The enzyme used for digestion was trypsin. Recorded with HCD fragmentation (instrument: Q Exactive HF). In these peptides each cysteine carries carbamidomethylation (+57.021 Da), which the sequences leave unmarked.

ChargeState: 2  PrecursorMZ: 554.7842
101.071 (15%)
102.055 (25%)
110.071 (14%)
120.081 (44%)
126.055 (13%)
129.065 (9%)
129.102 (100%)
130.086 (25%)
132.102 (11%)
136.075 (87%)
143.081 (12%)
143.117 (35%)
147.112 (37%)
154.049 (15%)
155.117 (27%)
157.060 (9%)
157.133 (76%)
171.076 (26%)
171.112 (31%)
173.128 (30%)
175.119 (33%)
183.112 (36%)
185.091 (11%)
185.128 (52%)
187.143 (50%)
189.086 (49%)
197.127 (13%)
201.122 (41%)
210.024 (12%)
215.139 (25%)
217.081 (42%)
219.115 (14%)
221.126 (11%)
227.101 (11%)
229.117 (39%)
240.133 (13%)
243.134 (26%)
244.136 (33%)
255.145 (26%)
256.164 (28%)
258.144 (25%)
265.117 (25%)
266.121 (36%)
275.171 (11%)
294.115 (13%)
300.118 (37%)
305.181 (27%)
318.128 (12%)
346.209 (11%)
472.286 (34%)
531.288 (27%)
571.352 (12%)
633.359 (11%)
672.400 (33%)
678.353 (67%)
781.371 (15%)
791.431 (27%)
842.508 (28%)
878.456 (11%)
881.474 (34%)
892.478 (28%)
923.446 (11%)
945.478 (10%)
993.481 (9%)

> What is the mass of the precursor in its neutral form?
Applying (m/z − 1.00728) × 2 yields 1107.554 Da.

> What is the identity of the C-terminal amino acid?
Lysine, K.

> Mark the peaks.
147.112 y1+ +K
275.171 y2+ +Q
346.209 y3+ +A
531.288 y5+ +AN
678.353 y6+ +F
791.431 y7+ +L
892.478 y8+ +T
217.081 b2+ +SE
318.128 b3+ +T
129.102 y1-H2O+
130.086 y1-NH3+
258.144 y2-NH3+
300.118 b3-H2O+
189.086 a2+
101.071 Q immonium
102.055 E immonium
120.081 F immonium

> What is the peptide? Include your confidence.
SETLFANAQK - very high, 99%

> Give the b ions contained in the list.
b2 and b3.

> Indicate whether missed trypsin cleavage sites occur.
No site was missed.

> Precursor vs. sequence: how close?
The calculated m/z is 554.7853, so the error is -2.0 ppm.